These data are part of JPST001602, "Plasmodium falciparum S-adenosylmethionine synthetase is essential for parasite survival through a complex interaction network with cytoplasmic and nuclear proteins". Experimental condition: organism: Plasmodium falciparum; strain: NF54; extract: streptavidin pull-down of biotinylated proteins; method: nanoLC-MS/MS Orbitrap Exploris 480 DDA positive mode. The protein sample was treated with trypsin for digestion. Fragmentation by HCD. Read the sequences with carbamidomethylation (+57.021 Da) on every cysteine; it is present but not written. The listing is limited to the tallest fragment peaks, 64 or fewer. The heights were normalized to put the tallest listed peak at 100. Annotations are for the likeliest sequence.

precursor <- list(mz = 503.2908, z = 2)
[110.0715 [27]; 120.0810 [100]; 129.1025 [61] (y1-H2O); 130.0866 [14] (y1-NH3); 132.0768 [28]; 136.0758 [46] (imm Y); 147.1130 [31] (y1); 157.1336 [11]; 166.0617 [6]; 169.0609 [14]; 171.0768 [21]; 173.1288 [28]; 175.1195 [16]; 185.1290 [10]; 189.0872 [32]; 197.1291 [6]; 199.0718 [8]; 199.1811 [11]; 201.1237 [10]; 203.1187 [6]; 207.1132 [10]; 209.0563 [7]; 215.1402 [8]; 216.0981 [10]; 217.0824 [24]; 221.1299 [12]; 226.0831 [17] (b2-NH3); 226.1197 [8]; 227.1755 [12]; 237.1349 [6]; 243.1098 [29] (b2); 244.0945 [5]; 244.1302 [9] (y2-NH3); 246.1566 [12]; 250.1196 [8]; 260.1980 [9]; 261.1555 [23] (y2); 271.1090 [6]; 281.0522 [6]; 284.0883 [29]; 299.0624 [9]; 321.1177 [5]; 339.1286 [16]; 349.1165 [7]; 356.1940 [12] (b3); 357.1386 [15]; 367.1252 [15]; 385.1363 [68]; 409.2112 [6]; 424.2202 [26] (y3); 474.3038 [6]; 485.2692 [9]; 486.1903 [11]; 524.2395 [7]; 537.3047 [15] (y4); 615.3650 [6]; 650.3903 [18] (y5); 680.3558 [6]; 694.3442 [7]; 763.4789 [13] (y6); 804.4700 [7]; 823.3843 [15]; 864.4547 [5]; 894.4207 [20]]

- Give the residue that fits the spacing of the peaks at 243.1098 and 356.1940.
  The interval measures 113.0842 and matches leucine or isoleucine (L/I), residue mass 113.0841.

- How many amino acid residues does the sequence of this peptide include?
  Length: 8 residues.

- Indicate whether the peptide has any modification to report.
  No reportable modification.

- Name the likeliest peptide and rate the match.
  1. NQLLIYNK, probability 98%

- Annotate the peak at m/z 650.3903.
  m/z 650.3903 represents y5, namely the last 5 residues (LIYNK), charge 1+.

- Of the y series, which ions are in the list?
  y1, y2, y3, y4, y5 and y6.